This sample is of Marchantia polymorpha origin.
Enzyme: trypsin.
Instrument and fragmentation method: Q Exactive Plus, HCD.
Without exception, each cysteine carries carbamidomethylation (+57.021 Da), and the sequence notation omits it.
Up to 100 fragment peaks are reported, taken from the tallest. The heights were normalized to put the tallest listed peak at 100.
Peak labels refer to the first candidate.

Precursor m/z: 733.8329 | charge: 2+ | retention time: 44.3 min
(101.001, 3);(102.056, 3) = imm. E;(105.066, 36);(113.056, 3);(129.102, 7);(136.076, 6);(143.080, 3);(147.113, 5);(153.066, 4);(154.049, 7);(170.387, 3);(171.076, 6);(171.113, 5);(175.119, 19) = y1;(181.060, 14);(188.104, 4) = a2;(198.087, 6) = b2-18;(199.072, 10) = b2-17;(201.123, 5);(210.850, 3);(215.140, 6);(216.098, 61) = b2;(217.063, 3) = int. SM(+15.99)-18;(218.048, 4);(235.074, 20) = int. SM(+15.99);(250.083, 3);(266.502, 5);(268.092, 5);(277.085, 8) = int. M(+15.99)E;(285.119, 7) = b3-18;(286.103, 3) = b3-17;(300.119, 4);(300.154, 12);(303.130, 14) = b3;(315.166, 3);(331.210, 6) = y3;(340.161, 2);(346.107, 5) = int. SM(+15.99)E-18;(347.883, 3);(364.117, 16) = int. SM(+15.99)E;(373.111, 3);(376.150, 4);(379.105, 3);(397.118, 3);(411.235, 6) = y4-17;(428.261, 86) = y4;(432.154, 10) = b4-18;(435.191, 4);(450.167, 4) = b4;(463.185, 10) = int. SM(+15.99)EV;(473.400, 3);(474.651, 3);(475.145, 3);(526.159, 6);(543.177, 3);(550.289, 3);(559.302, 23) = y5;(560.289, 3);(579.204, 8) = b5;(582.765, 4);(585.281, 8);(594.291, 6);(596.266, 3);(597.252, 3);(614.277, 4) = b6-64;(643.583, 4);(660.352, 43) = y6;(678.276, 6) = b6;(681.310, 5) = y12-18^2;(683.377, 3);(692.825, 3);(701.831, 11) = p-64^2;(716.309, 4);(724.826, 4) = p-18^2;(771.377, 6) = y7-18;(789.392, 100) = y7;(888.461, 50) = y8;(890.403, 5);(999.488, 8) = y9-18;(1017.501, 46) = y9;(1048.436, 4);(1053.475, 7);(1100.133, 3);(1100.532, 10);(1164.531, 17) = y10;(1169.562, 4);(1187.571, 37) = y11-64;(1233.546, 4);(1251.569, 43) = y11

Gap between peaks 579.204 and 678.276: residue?
The two peaks differ by 99.072; this matches valine (V), residue mass 99.068.

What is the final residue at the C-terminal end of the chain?
R, arginine.

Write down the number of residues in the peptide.
13 residues in total.

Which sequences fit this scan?
SQSM(+15.99)EVETMPGVR, 99%

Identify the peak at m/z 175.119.
The ion at m/z 175.119 is y1, corresponding to the last residue (R), charge 1+.